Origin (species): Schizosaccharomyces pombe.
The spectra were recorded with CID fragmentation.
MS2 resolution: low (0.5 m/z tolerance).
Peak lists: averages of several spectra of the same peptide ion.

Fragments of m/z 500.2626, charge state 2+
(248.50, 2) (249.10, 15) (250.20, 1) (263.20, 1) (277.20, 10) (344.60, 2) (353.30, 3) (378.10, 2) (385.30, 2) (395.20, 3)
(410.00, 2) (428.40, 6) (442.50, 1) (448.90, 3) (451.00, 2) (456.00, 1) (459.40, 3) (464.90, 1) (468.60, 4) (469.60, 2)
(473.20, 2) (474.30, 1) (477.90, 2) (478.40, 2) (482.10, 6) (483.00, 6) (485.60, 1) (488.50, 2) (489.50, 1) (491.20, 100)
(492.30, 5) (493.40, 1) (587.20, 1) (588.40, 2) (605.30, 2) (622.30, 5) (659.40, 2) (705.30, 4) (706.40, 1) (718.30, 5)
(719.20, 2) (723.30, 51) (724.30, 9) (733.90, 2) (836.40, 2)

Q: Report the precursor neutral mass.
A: Applying (m/z − 1.00728) × 2 yields 998.511 Da.

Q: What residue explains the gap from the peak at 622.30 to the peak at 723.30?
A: gap=101.00; residue=threonine (T); residue mass=101.05

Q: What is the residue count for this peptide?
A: Length: 8 residues.

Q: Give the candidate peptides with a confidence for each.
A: YLTNLM[Oxidation]TK
Estimated confidence: firm, 99%

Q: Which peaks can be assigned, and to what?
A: 249.10 [a(2)] | 277.20 [b(2)] | 395.20 [y(3)] | 491.20 [precursor-H2O^2+] | 622.30 [y(5)] | 705.30 [y(6)-H2O] | 723.30 [y(6)] | 724.30 [y(6) M+1]

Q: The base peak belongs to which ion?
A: m/z 491.20 = precursor-H2O^2+; the whole peptide after loss of water.

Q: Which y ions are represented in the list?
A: y3, y5 and y6.

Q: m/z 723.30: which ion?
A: The m/z 723.30 peak is y(6), meaning the last 6 residues (TNLMTK), charge 1+.